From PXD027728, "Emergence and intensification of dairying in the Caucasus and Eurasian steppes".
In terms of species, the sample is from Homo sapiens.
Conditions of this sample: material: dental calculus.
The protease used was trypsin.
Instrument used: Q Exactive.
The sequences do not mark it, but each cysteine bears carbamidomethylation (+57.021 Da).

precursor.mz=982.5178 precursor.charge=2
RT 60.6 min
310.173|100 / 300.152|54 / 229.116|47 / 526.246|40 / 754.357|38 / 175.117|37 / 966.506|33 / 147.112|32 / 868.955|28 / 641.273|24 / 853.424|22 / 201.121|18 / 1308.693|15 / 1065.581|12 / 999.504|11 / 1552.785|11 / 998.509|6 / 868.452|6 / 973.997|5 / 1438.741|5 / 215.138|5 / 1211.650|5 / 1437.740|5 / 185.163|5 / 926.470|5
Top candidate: IDALNEN[Deamidated]KVLVLDTDYK
P(correct): 98%
PTMs: deamidation on N7; Theoretical neutral mass: 1963.0150 Da; Bonds covered: 12 of 16; Source protein: Beta-lactoglobulin (LGB, P02754); Position in protein: 100-116; Organism: Bos taurus; Residues whose order the peaks leave open: I1-D2, L4-N5, N7-K8, T14-D15
Ion assignments:
- 147.11: y_1
- 310.17: y_2
- 526.25: y_4
- 641.27: y_5
- 754.36: y_6
- 853.42: y_7
- 966.51: y_8
- 1065.58: y_9
- 1308.69: y_11
- 1437.74: y_12
- 868.45: y_15 2+
- 229.12: b_2
- 300.15: b_3
- 998.51: b_9
- 201.12: a_2
- 974.00: parent-NH3 2+
- 1438.74: y_12 13C